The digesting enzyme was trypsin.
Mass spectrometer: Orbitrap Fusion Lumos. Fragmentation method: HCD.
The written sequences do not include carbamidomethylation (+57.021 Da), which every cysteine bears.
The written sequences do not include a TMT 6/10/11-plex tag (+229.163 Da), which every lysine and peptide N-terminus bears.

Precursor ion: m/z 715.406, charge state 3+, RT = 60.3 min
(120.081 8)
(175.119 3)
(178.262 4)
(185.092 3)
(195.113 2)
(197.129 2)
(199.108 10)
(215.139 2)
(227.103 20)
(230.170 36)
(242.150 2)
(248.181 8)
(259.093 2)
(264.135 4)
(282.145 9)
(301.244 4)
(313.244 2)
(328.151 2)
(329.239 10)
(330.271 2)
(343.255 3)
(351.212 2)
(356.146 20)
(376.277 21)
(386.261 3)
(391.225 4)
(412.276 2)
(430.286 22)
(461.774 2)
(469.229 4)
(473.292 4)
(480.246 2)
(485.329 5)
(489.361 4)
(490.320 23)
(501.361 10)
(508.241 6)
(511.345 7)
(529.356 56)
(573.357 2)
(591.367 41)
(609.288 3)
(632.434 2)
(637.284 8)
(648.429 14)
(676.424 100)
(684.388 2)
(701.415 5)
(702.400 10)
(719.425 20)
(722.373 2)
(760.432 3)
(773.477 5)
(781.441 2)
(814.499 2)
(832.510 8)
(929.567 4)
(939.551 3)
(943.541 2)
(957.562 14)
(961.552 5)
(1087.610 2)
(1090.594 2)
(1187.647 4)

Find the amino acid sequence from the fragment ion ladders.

The precursor ion (m/z 715.406, charge 3+) has a neutral mass of 2143.196 Da.

Take water plus a proton (19.018) as the start and read the y series from the C-terminus:
y1 376.277: +357.259 = K(+229.16)
y2 490.320: +114.043 = N
y3 591.367: +101.047 = T
y4 719.425: +128.058 = Q
y5 832.510: +113.085 = L/I
y6 961.552: +129.042 = E
y7 1090.594: +129.042 = E
y8 1187.647: +97.053 = P
Subtract the last y ion from the whole peptide (MH+): 956.56 = an unread stretch

b series read N-terminus first; origin at a proton (1.007):
b1 329.239: +328.232 = V with the terminal +229.16
b2 430.286: +101.047 = T
b3 529.356: +99.070 = V
b4 676.424: +147.068 = F
b5 773.477: +97.053 = P
b7 957.562: +184.085 = a gap, perhaps P + S

These singly charged ions give only part of the sequence: VTVFP(184.085 Da)PEELQTNK. L is written for L/I.

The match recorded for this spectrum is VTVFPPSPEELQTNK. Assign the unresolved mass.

- PS: calculated 184.085, observed 184.085
Whole peptide: calculated 2143.193 Da, measured 2143.196.

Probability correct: 99%
Labelled peaks: 120.08 (immonium F), 185.09 (internal PS), 195.11 (internal PP), 199.11 (internal PE-CO), 227.10 (internal PE), 230.17 (tag ion), 242.15 (internal LQ), 259.09 (internal EE), 264.14 (internal PPS-H2O), 282.15 (internal PPS), 301.24 (a1), 329.24 (b1), 351.21 (y4-H2O^2), 356.15 (internal PEE), 376.28 (y1), 412.28 (b2-H2O), 430.29 (b2), 469.23 (internal PEEL), 473.29 (y2-NH3), 490.32 (y2), 501.36 (a3), 508.24 (internal PPSPE), 511.35 (b3-H2O), 529.36 (b3), 573.36 (y3-H2O), 591.37 (y3), 637.28 (internal PPSPEE), 648.43 (a4), 676.42 (b4), 701.42 (y4-H2O), 702.40 (y4-NH3), 719.43 (y4), 773.48 (b5), 814.50 (y5-H2O), 832.51 (y5), 929.57 (a7), 939.55 (b7-H2O), 943.54 (y6-H2O), 957.56 (b7), 961.55 (y6), 1090.59 (y7), 1187.65 (y8)